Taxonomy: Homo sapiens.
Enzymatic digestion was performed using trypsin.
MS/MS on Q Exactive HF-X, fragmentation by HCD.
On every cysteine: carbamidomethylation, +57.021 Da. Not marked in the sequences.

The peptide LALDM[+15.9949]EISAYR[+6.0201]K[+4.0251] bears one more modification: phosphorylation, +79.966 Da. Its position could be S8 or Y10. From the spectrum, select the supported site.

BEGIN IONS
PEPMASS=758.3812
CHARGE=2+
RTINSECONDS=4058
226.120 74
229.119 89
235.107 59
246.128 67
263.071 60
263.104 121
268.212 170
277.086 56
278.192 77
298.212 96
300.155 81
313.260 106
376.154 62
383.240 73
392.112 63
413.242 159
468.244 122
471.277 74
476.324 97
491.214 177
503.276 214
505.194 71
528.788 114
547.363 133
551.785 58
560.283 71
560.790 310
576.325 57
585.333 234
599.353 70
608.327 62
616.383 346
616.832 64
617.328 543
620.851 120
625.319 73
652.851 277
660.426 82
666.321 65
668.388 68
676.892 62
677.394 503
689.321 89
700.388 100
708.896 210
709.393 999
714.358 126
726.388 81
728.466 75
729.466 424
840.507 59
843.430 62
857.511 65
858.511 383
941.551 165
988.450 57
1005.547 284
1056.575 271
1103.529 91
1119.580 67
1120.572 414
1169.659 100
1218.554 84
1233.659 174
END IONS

Ion(s) y3 at 476.324 and y4 at 547.363: match for S8, no match for Y10. The site of modification is S8; the peptide is LALDM[+15.9949]EIS[+79.9663]AYR[+6.0201]K[+4.0251].

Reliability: confident, 99%
Ion assignments:
313.260	y2 +R[+6.0201]K[+4.0251]
476.324	y3 +Y
547.363	y4 +A
714.358	y5 +S[+79.9663]
1103.529	y8 +M[+15.9949]EI
1218.554	y9 +D
666.321	y10^2 +L
298.212	b3 +LAL
413.242	b4 +D
560.283	b5 +M[+15.9949]
689.321	b6 +E
616.383	y5-98
729.466	y6-98
858.511	y7-98
1005.547	y8-98
503.276	y8-98^2
1120.572	y9-98
560.790	y9-98^2
1233.659	y10-98
617.328	y10-98^2
652.851	y11-98^2
625.319	b6-64
709.393	precursor-98^2
726.388	precursor-64^2
229.119	int LD
235.107	int AY
263.071	int DM[+15.9949]
277.086	int M[+15.9949]E
300.155	int ALD
376.154	int LDM[+15.9949]
392.112	int DM[+15.9949]E